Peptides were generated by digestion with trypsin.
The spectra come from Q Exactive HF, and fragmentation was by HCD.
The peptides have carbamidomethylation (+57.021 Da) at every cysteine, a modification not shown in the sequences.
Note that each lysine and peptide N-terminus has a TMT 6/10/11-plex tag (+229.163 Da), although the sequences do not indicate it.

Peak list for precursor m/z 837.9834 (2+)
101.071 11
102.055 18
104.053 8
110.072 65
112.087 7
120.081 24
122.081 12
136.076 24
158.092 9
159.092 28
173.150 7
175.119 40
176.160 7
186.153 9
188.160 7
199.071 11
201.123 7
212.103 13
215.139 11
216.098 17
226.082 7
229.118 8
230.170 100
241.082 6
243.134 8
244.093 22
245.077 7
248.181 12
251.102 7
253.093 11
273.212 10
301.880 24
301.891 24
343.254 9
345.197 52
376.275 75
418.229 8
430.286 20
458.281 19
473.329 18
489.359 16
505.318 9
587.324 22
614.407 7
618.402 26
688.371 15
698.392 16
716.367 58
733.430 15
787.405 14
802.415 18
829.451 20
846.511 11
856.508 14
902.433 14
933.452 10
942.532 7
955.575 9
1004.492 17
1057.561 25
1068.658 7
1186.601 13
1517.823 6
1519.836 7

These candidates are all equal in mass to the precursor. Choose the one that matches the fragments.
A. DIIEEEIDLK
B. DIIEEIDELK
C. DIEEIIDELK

C fits best.

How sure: high, 99%
Ions assigned:
- imm E, 102.055
- tag ion, 230.170
- b1, 345.197
- y1, 376.275
- a2, 430.286
- b2, 458.281
- y2, 489.359
- b3, 587.324
- y3, 618.402
- a4, 688.371
- b4, 716.367
- y4, 733.430
- b5, 829.451
- y5, 846.511
- b6, 942.532
- b7, 1057.561
- b8, 1186.601